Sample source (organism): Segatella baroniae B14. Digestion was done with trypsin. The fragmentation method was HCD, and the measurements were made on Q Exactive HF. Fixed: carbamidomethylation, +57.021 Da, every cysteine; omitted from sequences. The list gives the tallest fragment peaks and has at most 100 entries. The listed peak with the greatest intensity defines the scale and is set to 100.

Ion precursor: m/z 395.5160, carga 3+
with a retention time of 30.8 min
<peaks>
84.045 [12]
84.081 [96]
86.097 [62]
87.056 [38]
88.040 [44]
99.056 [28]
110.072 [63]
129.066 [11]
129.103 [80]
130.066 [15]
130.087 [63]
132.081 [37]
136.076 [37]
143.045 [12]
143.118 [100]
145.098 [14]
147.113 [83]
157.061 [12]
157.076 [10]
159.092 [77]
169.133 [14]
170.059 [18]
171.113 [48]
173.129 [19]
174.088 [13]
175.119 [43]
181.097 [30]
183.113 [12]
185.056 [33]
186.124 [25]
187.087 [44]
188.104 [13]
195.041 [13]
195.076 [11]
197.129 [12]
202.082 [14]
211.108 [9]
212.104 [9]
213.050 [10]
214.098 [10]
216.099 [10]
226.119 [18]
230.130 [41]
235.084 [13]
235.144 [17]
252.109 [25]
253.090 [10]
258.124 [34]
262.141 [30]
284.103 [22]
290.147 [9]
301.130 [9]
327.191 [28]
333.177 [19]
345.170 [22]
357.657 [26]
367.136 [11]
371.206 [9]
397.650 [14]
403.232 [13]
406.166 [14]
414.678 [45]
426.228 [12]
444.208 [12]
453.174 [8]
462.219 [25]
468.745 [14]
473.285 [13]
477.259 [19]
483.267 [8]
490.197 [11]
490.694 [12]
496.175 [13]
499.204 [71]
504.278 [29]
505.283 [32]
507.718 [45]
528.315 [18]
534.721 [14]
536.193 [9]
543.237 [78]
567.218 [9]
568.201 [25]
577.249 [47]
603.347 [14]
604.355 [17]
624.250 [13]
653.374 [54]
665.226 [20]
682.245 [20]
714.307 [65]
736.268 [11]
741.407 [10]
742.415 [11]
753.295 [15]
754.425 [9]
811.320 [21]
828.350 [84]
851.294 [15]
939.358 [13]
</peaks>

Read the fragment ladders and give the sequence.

Charge 3+ and m/z 395.5160 put the neutral mass of the precursor at 1183.526 Da.

y series, read from the C-terminus, beginning at water plus a proton (19.018):
y1 147.113: +128.095 = K
y2 262.141: +115.028 = D
y3 333.177: +71.036 = A
y4 462.219: +129.042 = E
y5 577.249: +115.030 = D
y6 714.307: +137.058 = H
y7 828.350: +114.043 = N
Whole peptide (MH+) minus the last y ion: 356.18 = a stretch that the mass alone does not identify

Together the steps give <356.18>NHDEADK, with each open stretch written as its mass.

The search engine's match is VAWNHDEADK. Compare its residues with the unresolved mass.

- VAW: calculated 356.185, observed 356.18
Whole peptide: calculated 1183.526 Da, measured 1183.526.

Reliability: very high, 99%
Marked peaks: a2 = 143.118, immonium K-NH3 = 84.081, y7 = 828.350, y1 = 147.113, y1-H2O = 129.103, y9++ = 543.237, immonium W = 159.092, y8-NH3++ = 499.204, y6 = 714.307, y1-NH3 = 130.087, immonium H = 110.072, b2 = 171.113, y5 = 577.249, y7++ = 414.678, y8++ = 507.718, immonium D = 88.040, immonium N = 87.056, y2 = 262.141, y6++ = 357.657, y4 = 462.219, y7-NH3 = 811.320, y3 = 333.177, y9-NH3++ = 534.721, y7-NH3++ = 406.166, y4-H2O = 444.208, immonium E-H2O = 84.045, int(NHD) = 367.136, int(HDEA) = 453.174